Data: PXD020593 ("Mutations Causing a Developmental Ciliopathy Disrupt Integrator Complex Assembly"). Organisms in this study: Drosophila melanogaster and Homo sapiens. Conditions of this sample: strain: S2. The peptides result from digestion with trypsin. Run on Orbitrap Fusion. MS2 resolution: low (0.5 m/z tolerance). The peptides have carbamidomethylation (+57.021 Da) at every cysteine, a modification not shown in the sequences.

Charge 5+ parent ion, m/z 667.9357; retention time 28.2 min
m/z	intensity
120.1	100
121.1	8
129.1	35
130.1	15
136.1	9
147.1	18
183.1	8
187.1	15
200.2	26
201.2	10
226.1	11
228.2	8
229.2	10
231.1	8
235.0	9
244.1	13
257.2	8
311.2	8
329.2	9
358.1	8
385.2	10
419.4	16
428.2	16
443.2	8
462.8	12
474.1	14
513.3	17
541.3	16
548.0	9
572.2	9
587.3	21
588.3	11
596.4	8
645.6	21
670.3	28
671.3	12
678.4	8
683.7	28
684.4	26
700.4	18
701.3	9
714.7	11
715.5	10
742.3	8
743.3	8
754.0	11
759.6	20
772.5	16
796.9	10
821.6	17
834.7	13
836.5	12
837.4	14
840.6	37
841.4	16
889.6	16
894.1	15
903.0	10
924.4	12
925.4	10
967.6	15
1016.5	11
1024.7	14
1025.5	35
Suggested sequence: AKEVIEFGGENIDFDKDGYNGLSHLINNVK, almost certain
PTMs: none
Precursor error: -1.5 ppm
From protein: GEO08380p1 (RPA3, Q9VYW3)
Protein's organism: Drosophila melanogaster
Observed mass: 3334.642 Da
Interpreted peaks: [(120.1, "Imm-F"), (840.6, "y_23+++"), (129.1, "y_1-H2O+"), (670.3, "b_6+"), (200.2, "b_2+"), (587.3, "y_5+"), (147.1, "y_1+"), (700.4, "y_6+"), (513.3, "a_5+"), (419.4, "y_7++"), (772.5, "y_14++"), (541.3, "b_5+"), (428.2, "b_4+"), (894.1, "y_16++"), (967.6, "y_17++"), (837.4, "y_7+"), (474.1, "y_4+"), (462.8, "y_8++"), (924.4, "y_8+"), (836.5, "y_15++"), (671.3, "b_6+ M+1"), (136.1, "Imm-Y"), (701.3, "y_6+ M+1"), (548.0, "y_10++"), (329.2, "b_3+"), (311.2, "b_3-H2O+"), (228.2, "y_2-H2O+"), (183.1, "b_2-NH3+")]